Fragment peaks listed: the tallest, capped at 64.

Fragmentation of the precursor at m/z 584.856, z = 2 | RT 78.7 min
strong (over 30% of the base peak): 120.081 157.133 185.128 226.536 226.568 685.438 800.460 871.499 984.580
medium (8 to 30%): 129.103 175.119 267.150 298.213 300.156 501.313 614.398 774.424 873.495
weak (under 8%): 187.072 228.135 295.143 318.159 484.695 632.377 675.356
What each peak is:
175.119,y1
501.313,y4
614.398,y5
685.438,y6
800.460,y7
871.499,y8
984.580,y9
185.128,b2
298.213,b3
157.133,a2
187.072,int. AD
228.135,int. IN
300.156,int. LAD
Peptide call: AILADAINLVR [99%]
Molecular formula: C52H93N15O15; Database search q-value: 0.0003; Precursor neutral mass: 1167.697 Da; Stretches of unproven order: A1-I2, N8-V10

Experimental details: The sample derives from Fomitopsis pinicola. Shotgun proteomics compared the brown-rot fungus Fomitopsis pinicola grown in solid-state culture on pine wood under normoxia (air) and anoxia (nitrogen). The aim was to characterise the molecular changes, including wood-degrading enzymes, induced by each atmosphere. The peptides result from digestion with trypsin. Spectra were acquired on Orbitrap Exploris 480.